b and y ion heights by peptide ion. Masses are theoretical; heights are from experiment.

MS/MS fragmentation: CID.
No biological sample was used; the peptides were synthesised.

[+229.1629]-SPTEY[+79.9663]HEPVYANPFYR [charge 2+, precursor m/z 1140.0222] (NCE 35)
317.202 1 b1
338.182 1 y2
414.255 5 b2
485.251 1 y3
515.303 8 b3
582.303 39 y4
628.309 1 y10 2+
644.345 24 b4
675.302 2 b9 2+
696.346 25 y5
756.834 4 b10 2+
767.383 28 y6
792.353 1 b11 2+
818.353 2 y12 2+
849.374 7 b12 2+
882.875 3 y13 2+
887.375 12 b5
897.901 2 b13 2+
930.447 49 y7
933.398 14 y14 2+
971.435 4 b14 2+
981.925 37 y15 2+
1024.434 33 b6
1029.515 4 y8
1052.966 8 b15 2+
1126.568 100 y9
1153.476 52 b7
1250.529 3 b8
1255.611 29 y10
1349.598 22 b9
1392.670 20 y11
1512.661 14 b10
1583.698 18 b11
1635.699 15 y12
1697.741 25 b12
1764.742 4 y13
1794.794 1 b13
1865.789 14 y14
1962.842 17 y15

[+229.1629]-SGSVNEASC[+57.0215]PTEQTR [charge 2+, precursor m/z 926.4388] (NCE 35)
276.167 2 y2
317.202 16 b1
374.224 26 b2
404.225 17 y3
446.203 3 y7 2+
461.256 38 b3
533.268 7 y4
560.324 19 b4
634.315 8 y5
646.780 6 y11 2+
674.367 44 b5
696.315 2 y12 2+
731.368 79 y6
739.831 2 y13 2+
768.341 2 y14 2+
803.410 100 b6
874.447 54 b7
891.399 35 y7
961.479 36 b8
978.431 62 y8
1049.468 97 y9
1121.509 68 b9
1178.511 36 y10
1292.554 69 y11
1319.610 7 b11
1391.622 16 y12
1448.652 17 b12
1478.654 6 y13
1535.675 27 y14
1576.711 10 b13
1677.759 8 b14

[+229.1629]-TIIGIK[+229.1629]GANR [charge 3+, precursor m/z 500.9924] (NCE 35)
175.119 14 y1
331.218 10 b1
387.743 4 y5 2+
417.220 7 y4
444.302 19 b2
472.796 13 y7 2+
529.338 23 y8 2+
542.878 49 b6 2+
557.386 9 b3
571.389 26 b7 2+
585.880 27 y9 2+
606.908 29 b8 2+
614.407 14 b4
663.929 100 b9 2+
727.492 6 b5
774.478 1 y5
944.584 3 y7
1170.752 1 y9

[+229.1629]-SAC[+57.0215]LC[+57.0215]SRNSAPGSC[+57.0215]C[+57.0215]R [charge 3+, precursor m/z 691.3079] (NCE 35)
248.094 6 y3 2+
317.202 5 b1
335.150 2 y2
368.647 14 y6 2+
388.239 6 b2
404.165 1 y7 2+
447.681 1 y8 2+
495.180 4 y3
504.703 1 y9 2+
532.763 22 b7 2+
548.270 20 b3
582.212 7 y4
589.784 11 b8 2+
626.269 16 y11 2+
633.300 40 b9 2+
639.234 12 y5
661.354 72 b4
668.819 100 b10 2+
717.345 4 b11 2+
736.286 61 y6
745.856 13 b12 2+
762.827 6 y13 2+
789.372 21 b13 2+
807.324 24 y7
821.385 22 b5
842.842 7 y14 2+
869.387 16 b14 2+
878.361 22 y15 2+
894.356 18 y8
908.417 9 b6
949.402 26 b15 2+
1008.399 18 y9
1336.630 4 b10

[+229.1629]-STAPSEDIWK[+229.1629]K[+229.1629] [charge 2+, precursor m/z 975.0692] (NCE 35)
317.202 6 b1
376.276 18 y1
418.250 18 b2
489.287 35 b3
574.366 3 y5 2+
586.340 2 b4
673.372 3 b5
730.929 31 y8 2+
733.534 28 y2
766.448 19 y9 2+
787.435 25 b10 2+
802.414 14 b6
816.972 16 y10 2+
917.441 84 b7
919.613 24 y3
1030.525 14 b8
1032.697 96 y4
1147.724 19 y5
1216.605 6 b9
1276.767 2 y6
1363.799 3 y7
1460.851 100 y8
1531.888 16 y9
1573.863 10 b10
1632.936 15 y10

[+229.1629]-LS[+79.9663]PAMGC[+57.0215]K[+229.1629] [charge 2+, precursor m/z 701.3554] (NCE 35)
343.254 6 b1
376.276 9 y1
446.733 3 y6 2+
510.253 13 b2
536.306 3 y2
593.328 14 y3
607.305 7 b3
678.343 9 b4
724.368 7 y4
795.405 1 y5
809.383 8 b5
866.404 2 b6
892.458 100 y6
1026.435 2 b7
1059.457 1 y7

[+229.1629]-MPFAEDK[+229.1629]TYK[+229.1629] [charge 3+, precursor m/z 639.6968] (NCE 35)
361.211 24 b1
376.276 7 y1
458.263 3 b2
499.326 93 y4 2+
539.339 6 y2
556.839 12 y5 2+
605.332 2 b3
621.361 4 y6 2+
656.879 6 y7 2+
676.369 3 b4
689.876 4 b8 2+
730.414 4 y8 2+
771.407 6 b9 2+
778.940 100 y9 2+
805.412 6 b5
920.439 34 b6
997.645 2 y4

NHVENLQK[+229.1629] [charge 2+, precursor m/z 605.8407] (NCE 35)
252.109 48 b2
351.178 45 b3
366.234 2 y4 2+
376.276 44 y1
480.220 21 b4
504.334 65 y2
548.819 36 y7 2+
594.263 15 b5
617.418 23 y3
707.347 32 b6
731.461 46 y4
835.406 20 b7
860.504 100 y5
959.572 72 y6

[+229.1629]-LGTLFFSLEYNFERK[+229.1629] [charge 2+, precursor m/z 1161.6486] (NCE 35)
376.276 75 y1
400.276 25 b2
614.407 25 b4
761.476 50 b5
808.488 50 y4
908.544 25 b6
911.490 25 y12 2+
922.531 50 y5
962.014 75 y13 2+
974.014 50 b14 2+
995.576 25 b7
1085.594 100 y6
1108.660 100 b8
1214.637 25 y7
1237.703 50 b9
1561.821 25 y10
1708.890 25 y11
1790.920 25 b13
1947.021 25 b14

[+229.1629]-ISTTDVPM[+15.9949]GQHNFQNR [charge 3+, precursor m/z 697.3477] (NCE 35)
343.254 6 b1
408.199 9 y6 2+
417.220 6 y3
430.286 6 b2
500.739 9 y8 2+
531.334 6 b3
564.289 12 y4
622.783 69 y10 2+
632.382 19 b4
672.317 88 y11 2+
678.332 44 y5
747.409 100 b5
763.877 9 b12 2+
815.391 16 y6
837.411 6 b13 2+
846.477 56 b6
874.394 6 y15 2+
901.441 3 b14 2+
958.462 9 b15 2+
1000.471 9 y8
1244.559 3 y10

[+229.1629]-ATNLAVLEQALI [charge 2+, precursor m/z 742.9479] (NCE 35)
573.324 12 y5
629.382 12 b4
686.408 50 y6
700.419 25 b5
799.488 100 b6
912.572 50 b7
1041.614 37 b8

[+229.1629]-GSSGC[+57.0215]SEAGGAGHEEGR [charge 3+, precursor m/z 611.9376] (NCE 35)
232.140 47 y2
245.616 6 y4 2+
287.192 9 b1
314.146 12 y5 2+
342.657 12 y6 2+
361.183 22 y3
374.224 22 b2
378.175 12 y7 2+
406.686 9 y8 2+
435.197 62 y9 2+
461.256 9 b3
470.715 69 y10 2+
490.226 62 y4
518.277 25 b4
535.237 6 y11 2+
578.753 37 y12 2+
627.284 28 y5
658.768 37 y13 2+
672.794 34 b13 2+
678.308 75 b5
684.306 81 y6
737.315 37 b14 2+
755.343 37 y7
765.340 47 b6
801.836 53 b15 2+
812.365 31 y8
830.347 28 b16 2+
869.386 100 y9
894.382 41 b7
940.423 44 y10
965.420 22 b8
1022.441 19 b9
1069.466 9 y11
1079.463 9 b10
1150.500 3 b11
1156.498 3 y12
1207.521 3 b12

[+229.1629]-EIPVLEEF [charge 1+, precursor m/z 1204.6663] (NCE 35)
359.213 18 b1
472.297 67 b2
537.255 1 y4
569.350 11 b3
668.418 46 b4
733.377 30 y6
781.502 48 b5
846.461 13 y7
910.545 77 b6
1039.587 100 b7

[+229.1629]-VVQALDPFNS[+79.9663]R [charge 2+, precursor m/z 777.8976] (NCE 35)
329.239 3 b1
428.307 3 b2
556.366 4 b3
603.229 13 y4
613.782 2 y10 2+
627.403 3 b4
700.281 59 y5
740.487 6 b5
815.308 2 y6
855.514 100 b6
928.392 1 y7
999.430 1 y8
1099.635 1 b8
1213.678 1 b9
1226.557 1 y10